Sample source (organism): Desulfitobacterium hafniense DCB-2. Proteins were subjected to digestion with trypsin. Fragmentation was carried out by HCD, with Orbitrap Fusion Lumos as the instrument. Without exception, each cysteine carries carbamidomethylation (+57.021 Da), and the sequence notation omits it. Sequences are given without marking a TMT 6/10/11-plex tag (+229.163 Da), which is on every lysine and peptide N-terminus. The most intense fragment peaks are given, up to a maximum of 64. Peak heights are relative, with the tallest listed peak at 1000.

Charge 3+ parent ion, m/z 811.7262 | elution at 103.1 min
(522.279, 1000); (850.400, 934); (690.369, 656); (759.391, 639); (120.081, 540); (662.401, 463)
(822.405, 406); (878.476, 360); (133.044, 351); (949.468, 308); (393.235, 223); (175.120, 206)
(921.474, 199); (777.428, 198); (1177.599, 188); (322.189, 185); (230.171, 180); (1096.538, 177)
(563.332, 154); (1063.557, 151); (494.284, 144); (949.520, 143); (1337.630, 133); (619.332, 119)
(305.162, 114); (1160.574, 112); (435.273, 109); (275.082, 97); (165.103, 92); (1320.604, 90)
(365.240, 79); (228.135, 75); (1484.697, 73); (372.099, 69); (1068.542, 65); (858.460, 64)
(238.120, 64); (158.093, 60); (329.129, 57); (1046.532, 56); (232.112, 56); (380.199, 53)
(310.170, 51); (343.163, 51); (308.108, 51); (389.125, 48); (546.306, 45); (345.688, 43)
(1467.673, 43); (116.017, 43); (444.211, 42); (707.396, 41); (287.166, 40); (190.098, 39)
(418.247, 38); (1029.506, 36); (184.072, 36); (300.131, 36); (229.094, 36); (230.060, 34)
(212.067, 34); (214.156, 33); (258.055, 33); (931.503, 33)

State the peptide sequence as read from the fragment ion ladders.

The neutral mass calculated from the precursor m/z 811.7262 and charge 3+ is 2432.157 Da.

Reading the y ions from the C-terminus, with water plus a proton (19.018) as the start:
y1 175.120: +156.102 = R
y2 322.189: +147.069 = F
y3 435.273: +113.084 = L/I
y4 563.332: +128.059 = Q
y5 662.401: +99.069 = V
y6 777.428: +115.027 = D
y7 878.476: +101.048 = T
y8 949.520: +71.044 = A
y9 1063.557: +114.037 = N
y10 1177.599: +114.042 = N
y11 1337.630: +160.031 = C(+57.02)
y12 1484.697: +147.067 = F
Going from the last y ion to the whole peptide (MH+): 948.47 = residues not identified by this step

From the N-terminus, the b series, with one proton (1.007) as its origin:
b1 393.235: +392.228 = Y with the terminal +229.16
b2 522.279: +129.044 = E
b3 619.332: +97.053 = P
b4 690.369: +71.037 = A
b5 850.400: +160.031 = C(+57.02)
b6 949.468: +99.068 = V
b7 1096.538: +147.070 = F

YEPACVFCNNATDVQIFR, calculated mass 2432.146 Da, is the peptide that was matched. Telling L from I takes more than these masses.

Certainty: very strong, 99%
Fragment annotation: 120.081 (imm F); 133.044 (imm C(cam)); 158.093 (y1-NH3); 175.120 (y1); 228.135 (int(VQ)); 229.094 (int(NN)); 230.171 (intact tag); 275.082 (int(CN)); 300.131 (int(NNA)); 305.162 (y2-NH3); 308.108 (int(FC)); 322.189 (y2); 329.129 (int(PAC)); 343.163 (int(DVQ)); 365.240 (a1); 389.125 (int(CNN)); 393.235 (b1); 418.247 (y3-NH3); 435.273 (y3); 444.211 (int(TDVQ)); 494.284 (a2); 522.279 (b2); 546.306 (y4-NH3); 563.332 (y4); 619.332 (b3); 662.401 (y5); 690.369 (b4); 777.428 (y6); 822.405 (a5); 850.400 (b5); 878.476 (y7); 921.474 (a6); 931.503 (y8-H2O); 949.468 (b6); 949.520 (y8); 1046.532 (y9-NH3); 1063.557 (y9); 1068.542 (a7); 1096.538 (b7); 1160.574 (y10-NH3); 1177.599 (y10); 1320.604 (y11-NH3); 1337.630 (y11); 1467.673 (y12-NH3); 1484.697 (y12)